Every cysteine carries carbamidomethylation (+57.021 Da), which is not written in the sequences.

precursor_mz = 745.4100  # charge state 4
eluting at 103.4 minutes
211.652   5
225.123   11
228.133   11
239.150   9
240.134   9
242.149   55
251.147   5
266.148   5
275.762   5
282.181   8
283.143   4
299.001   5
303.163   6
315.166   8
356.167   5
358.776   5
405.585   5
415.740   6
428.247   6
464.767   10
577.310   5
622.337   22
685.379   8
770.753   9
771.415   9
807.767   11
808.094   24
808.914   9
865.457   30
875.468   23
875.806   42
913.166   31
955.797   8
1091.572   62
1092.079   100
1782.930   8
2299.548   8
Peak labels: 225.123 = b2-NH3; 242.149 = b2; 315.166 = int SVQ; 428.247 = int QLSV; 464.767 = y7++; 622.337 = y10++; 770.753 = y19+++; 875.468 = y22+++; 875.806 = y22+++ M+1; 913.166 = y23+++; 1091.572 = y18++; 1092.079 = y18++ M+1
First choice: LQLSVQKPEQVIKEDVSELRNELQR (confidence 0.90)
Modified residues: none

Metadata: This sample is of Homo sapiens origin. The sample: material: cultured cells; fraction: HILIC fraction 12. Digestion protease: trypsin. The technique used to fragment the peptides was HCD.